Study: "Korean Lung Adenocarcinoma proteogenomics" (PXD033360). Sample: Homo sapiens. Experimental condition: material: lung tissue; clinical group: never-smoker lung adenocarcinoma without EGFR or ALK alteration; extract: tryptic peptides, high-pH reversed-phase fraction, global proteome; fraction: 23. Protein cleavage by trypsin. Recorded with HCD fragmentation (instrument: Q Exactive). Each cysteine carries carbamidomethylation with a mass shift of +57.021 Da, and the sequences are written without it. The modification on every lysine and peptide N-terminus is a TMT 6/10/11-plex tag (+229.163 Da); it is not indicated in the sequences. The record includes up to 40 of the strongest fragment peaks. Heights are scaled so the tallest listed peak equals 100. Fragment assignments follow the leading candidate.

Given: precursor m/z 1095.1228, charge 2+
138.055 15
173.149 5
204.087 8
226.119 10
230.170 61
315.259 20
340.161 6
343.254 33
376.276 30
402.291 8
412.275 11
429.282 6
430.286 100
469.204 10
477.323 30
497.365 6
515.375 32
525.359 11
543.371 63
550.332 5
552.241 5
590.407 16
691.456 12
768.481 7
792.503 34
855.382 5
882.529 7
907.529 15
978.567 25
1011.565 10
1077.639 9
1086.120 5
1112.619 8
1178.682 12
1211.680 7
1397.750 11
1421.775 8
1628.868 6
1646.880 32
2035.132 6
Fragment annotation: y1 = 376.276; y2 = 477.323; y3 = 590.407; y4 = 691.456; y5 = 792.503; y6 = 907.529; y7 = 978.567; y8 = 1077.639; y9 = 1178.682; y11 = 1421.775; y13 = 1646.880; b1 = 343.254; b2 = 430.286; b3 = 543.371; b5 = 768.481; b6 = 882.529; b7 = 1011.565; b8 = 1112.619; b9 = 1211.680; b11 = 1397.750; y13-H2O = 1628.868; b2-H2O = 412.275; b3-H2O = 525.359; a1 = 315.259; a2 = 402.291; a3 = 515.375; precursor-H2O++ = 1086.120; internal PQ = 226.119; internal PQN = 340.161; internal PQNE = 469.204; cleaved tag = 230.170
Match: LSLPQNETVADTTLTK (secure, 99%)
Mods: only the fixed ones; Precursor mass error: -2.1 ppm; Backbone bonds with an ion: 14 of 15; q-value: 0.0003; From protein: Echinoderm microtubule-associated protein-like 4 (EML4, Q9HC35); Position in protein: 868-883; Neutral mass: 2188.231 Da; Order taken from the database: P4-Q5